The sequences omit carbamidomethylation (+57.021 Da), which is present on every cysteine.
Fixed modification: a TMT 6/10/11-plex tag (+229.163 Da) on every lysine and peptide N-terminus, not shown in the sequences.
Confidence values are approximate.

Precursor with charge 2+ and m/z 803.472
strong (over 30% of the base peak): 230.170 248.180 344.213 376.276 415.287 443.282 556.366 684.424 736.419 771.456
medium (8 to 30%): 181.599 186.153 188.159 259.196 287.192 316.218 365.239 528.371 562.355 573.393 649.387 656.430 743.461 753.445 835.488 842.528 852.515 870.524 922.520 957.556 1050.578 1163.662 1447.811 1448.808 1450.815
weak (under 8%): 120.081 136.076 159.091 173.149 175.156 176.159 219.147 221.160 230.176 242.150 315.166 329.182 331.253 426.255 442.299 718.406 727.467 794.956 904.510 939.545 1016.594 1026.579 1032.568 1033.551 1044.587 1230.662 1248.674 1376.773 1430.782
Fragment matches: 159.091 immonium W; 230.170 intact tag; 242.150 int(IQ); 259.196 a1+; 287.192 b1+; 315.166 int(QSV); 316.218 a2+; 329.182 int(IQS); 344.213 b2+; 376.276 y1+; 415.287 a3+; 443.282 b3+; 528.371 a4+; 556.366 b4+; 562.355 y2+; 649.387 y3+; 656.430 a5+; 684.424 b5+; 718.406 y4-H2O+; 736.419 y4+; 743.461 a6+; 753.445 b6-H2O+; 771.456 b6+; 794.956 parent-NH3++; 835.488 y5+; 842.528 a7+; 852.515 b7-H2O+; 870.524 b7+; 904.510 y6-H2O+; 922.520 y6+; 939.545 b8-H2O+; 957.556 b8+; 1016.594 a9+; 1026.579 b9-H2O+; 1032.568 y7-H2O+; 1033.551 y7-NH3+; 1044.587 b9+; 1050.578 y7+; 1163.662 y8+; 1230.662 b10+
Peptide: GGVIQSVSSWK (0.99)
Modified residues: only the fixed ones
Chemical formula: C67[13C]8H122N16[15N]2O20
Matched intensity: 84%
Bond coverage: 10 of 10
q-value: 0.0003
Neutral mass: 1604.929 Da
Order not shown by the fragments: none

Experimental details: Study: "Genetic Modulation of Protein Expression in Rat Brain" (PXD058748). The sample was sourced from Rattus norvegicus. Sample details: material: whole brain. The sample was digested using trypsin. Fragmentation was carried out by HCD, with Orbitrap Fusion as the instrument.